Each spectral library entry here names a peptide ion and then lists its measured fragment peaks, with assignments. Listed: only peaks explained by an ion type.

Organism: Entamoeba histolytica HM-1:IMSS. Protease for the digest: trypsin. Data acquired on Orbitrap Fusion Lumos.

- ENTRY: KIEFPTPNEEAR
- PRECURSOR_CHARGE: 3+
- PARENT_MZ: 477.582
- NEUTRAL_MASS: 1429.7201
No.,m/e,INTENSITY,Ion
1,175.119,310,y1
2,246.156,258,y2
3,349.659,111,y6-NH3^2
4,358.172,337,y6^2
5,375.198,152,y3
6,490.303,130,a4
7,504.241,257,y4
8,518.297,585,b4
9,601.257,166,y5-NH3
10,618.284,402,y5
11,698.310,129,y6-NH3
12,698.388,92,b6-H2O
13,715.336,999,y6
END
Confidence: 0.99

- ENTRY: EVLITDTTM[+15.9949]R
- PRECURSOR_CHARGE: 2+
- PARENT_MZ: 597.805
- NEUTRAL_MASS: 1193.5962
No.,m/e,INTENSITY,Ion
1,158.093,36,y1-NH3
2,175.119,220,y1
3,187.144,97,int IT-CO
4,199.181,296,int LI-CO
5,201.123,795,a2
6,211.108,140,b2-H2O
7,215.139,100,int IT
8,227.175,110,int LI
9,229.118,756,b2
10,324.192,154,b3-H2O
11,342.202,274,b3
12,423.202,35,y3
13,460.251,169,y4-CH4SO
14,524.249,216,y4
15,575.277,176,y5-CH4SO
16,639.276,208,y5
17,676.326,962,y6-CH4SO
18,722.308,45,y6-H2O
19,740.324,999,y6
20,789.412,614,y7-CH4SO
21,853.407,371,y7
22,902.493,413,y8-CH4SO
23,966.490,269,y8
END
Confidence: 0.99

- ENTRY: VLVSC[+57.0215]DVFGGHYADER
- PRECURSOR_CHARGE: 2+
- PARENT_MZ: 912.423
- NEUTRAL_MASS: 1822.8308
No.,m/e,INTENSITY,Ion
1,175.119,180,y1
2,185.165,662,a2
3,187.108,91,int VS
4,213.160,999,b2
5,248.070,65,int SC[+57.0215]
6,276.065,79,int C[+57.0215]D
7,304.161,824,y2
8,312.228,145,b3
9,329.128,56,int VSC[+57.0215]-H2O
10,347.138,51,int VSC[+57.0215]
11,363.097,238,int SC[+57.0215]D
12,375.133,54,int C[+57.0215]DV
13,381.250,29,b4-H2O
14,399.260,51,b4
15,419.188,77,y3
16,462.165,203,int VSC[+57.0215]D
17,490.226,129,y4
18,526.234,40,y9^2
19,575.767,40,y10^2
20,633.277,31,y11^2
21,653.288,177,y5
22,656.307,34,b6-H2O
23,674.318,128,b6
24,713.296,61,y12^2
25,748.304,44,y13-NH3^2
26,756.811,163,y13^2
27,790.347,127,y6
28,806.345,97,y14^2
29,806.847,107,y14^2 isotope
30,847.368,202,y7
31,862.888,33,y15^2
32,863.391,42,y15^2 isotope
33,904.390,672,y8
34,1034.426,25,y9-NH3
35,1051.457,810,y9
36,1143.561,25,a11
37,1150.526,308,y10
38,1171.552,42,b11
39,1265.554,278,y11
40,1334.616,27,b12
41,1425.583,240,y12
42,1494.607,31,y13-H2O
43,1495.598,49,y13-NH3
44,1512.616,604,y13
45,1520.683,71,b14
46,1521.686,74,b14 isotope
47,1611.684,196,y14
END
Confidence: 0.99